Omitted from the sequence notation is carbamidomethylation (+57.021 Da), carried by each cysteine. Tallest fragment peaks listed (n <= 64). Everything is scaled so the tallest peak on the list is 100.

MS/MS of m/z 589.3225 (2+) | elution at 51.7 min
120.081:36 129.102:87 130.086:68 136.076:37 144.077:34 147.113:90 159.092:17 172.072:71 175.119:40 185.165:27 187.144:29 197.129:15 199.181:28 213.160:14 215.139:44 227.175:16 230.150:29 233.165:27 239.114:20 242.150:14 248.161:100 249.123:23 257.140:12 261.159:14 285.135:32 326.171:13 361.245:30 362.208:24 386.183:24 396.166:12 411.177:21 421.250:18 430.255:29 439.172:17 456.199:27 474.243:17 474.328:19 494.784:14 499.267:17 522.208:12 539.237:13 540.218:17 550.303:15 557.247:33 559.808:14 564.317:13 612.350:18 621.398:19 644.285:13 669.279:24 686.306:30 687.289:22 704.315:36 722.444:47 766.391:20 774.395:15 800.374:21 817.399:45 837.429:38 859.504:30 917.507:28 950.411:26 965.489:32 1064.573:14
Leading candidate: [+43.0058]-QFHTFLLTK, 99%
Modifications: carbamylation on the N-terminus
Molecular formula: C56H84N14O14
Calculated mass: 1176.6291 Da
Matched intensity: 73%
Bonds covered: 8 of 8
Residues the ladder does not order: none
Peak identities:
120.081 36 immonium F
129.102 87 y1-H2O
130.086 68 y1-NH3
136.076 37 ?
144.077 34 a1
147.113 90 y1
159.092 17 ?
172.072 71 b1
175.119 40 ?
185.165 27 ?
187.144 29 internal-LT-CO
197.129 15 internal-LT-H2O
199.181 28 internal-LL-CO
213.160 14 ?
215.139 44 internal-LT
227.175 16 internal-LL
230.150 29 y2-H2O
233.165 27 internal-FL-CO
239.114 20 internal-HT
242.150 14 ?
248.161 100 y2
249.123 23 internal-TF
257.140 12 internal-FH-CO
261.159 14 internal-FL
285.135 32 internal-FH
326.171 13 ?
361.245 30 y3
362.208 24 internal-TFL
386.183 24 internal-FHT
396.166 12 ?
411.177 21 ?
421.250 18 y7-H2O²⁺
430.255 29 y7²⁺
439.172 17 b3-NH3
456.199 27 b3
474.243 17 ?
474.328 19 y4
494.784 14 y8-H2O²⁺
499.267 17 internal-HTFL
522.208 12 ?
539.237 13 b4-H2O
540.218 17 b4-NH3
550.303 15 ?
557.247 33 b4
559.808 14 ?
564.317 13 ?
612.350 18 ?
621.398 19 y5
644.285 13 ?
669.279 24 ?
686.306 30 b5-H2O
687.289 22 b5-NH3
704.315 36 b5
722.444 47 y6
766.391 20 ?
774.395 15 ?
800.374 21 b6-NH3
817.399 45 b6
837.429 38 ?
859.504 30 y7
917.507 28 ?
950.411 26 ?
965.489 32 ?
1064.573 14 ?

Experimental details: The specimen is from Homo sapiens. The sample: clinical group: histologically normal; time: adult; material: monocytes; extract: basic reversed-phase peptide fractionation; method: basic reversed-phase fractionation, LTQ Orbitrap Elite; fraction: 05. Precursors were fragmented using HCD.